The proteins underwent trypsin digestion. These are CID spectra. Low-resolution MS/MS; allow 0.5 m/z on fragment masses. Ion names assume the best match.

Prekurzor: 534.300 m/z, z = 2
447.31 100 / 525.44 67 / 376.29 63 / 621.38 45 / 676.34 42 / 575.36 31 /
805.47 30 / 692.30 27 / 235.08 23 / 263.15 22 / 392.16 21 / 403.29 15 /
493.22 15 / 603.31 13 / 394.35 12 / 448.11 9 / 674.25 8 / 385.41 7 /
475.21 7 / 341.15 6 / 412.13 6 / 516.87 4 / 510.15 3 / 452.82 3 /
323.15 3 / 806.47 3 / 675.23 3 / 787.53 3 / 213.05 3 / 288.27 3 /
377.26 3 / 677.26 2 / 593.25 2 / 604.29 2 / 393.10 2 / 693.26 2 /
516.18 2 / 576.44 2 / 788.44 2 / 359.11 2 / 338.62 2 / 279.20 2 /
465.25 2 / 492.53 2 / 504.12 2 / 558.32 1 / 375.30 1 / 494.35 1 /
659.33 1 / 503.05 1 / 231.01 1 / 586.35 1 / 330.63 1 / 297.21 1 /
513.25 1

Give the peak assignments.
a2 235.08; b2 263.15; y1 376.29; y1 13C 377.26; b3 392.16; b3 13C 393.10; y5-H2O²⁺ 394.35; y5²⁺ 403.29; y2 447.31; y2 13C 448.11; y6²⁺ 452.82; b4-H2O 475.21; b4 493.22; b4 13C 494.35; precursor-H2O²⁺ 525.44; y3 575.36; y3 13C 576.44; a5 593.25; b5-H2O 603.31; b5 621.38; b6-H2O 674.25; y4 676.34; y4 13C 677.26; b6 692.30; b6 13C 693.26; y5-H2O 787.53; y5 805.47; y5 13C 806.47

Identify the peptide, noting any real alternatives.
YVETQAK[+229.1629], probability 0.99

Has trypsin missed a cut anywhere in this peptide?
Zero missed sites.

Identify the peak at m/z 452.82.
The identity of the m/z 452.82 peak is y6²⁺: the last 6 residues (VETQAK), charge 2+.